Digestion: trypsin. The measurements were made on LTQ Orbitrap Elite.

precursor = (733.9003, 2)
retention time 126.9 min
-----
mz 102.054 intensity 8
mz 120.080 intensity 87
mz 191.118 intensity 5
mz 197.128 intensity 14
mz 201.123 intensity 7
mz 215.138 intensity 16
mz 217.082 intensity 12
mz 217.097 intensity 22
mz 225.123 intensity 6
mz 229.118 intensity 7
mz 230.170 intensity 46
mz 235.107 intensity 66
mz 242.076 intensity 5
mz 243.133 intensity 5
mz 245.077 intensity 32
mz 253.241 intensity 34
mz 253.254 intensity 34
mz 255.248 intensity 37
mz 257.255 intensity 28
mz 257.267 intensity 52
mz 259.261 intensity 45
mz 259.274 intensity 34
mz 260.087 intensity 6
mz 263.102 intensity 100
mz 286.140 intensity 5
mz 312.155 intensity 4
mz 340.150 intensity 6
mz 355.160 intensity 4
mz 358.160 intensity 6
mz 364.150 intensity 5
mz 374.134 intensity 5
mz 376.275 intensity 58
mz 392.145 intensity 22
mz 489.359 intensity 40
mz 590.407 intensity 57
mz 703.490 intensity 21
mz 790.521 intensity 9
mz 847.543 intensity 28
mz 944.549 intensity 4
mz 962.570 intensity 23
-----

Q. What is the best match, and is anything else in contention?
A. FDELDGSLTLK[TMT6plex] (0.99)

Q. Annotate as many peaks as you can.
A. {"immonium E": 102.054, "immonium F": 120.080, "LT-H2O internal": 197.128, "SL internal": 201.123, "LT internal": 215.138, "DE-CO internal": 217.082, "EL-H2O internal": 225.123, "LD internal": 229.118, "intact tag": 230.170, "a2": 235.107, "DGS-H2O internal": 242.076, "EL internal": 243.133, "DE internal": 245.077, "DGS internal": 260.087, "b2": 263.102, "LDG internal": 286.140, "DEL-H2O internal": 340.150, "DEL internal": 358.160, "a3": 364.150, "b3-H2O": 374.134, "y1": 376.275, "b3": 392.145, "y2": 489.359, "y3": 590.407, "y4": 703.490, "y5": 790.521, "y6": 847.543, "y7": 962.570}

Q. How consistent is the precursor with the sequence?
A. A theoretical m/z of 733.9006 puts the error at -0.5 ppm.

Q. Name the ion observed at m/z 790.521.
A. The peak at m/z 790.521 belongs to y5, i.e. the last 5 residues (SLTLK), charge 1+.

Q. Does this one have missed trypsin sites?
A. No, none.

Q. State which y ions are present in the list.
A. y1, y2, y3, y4, y5, y6 and y7.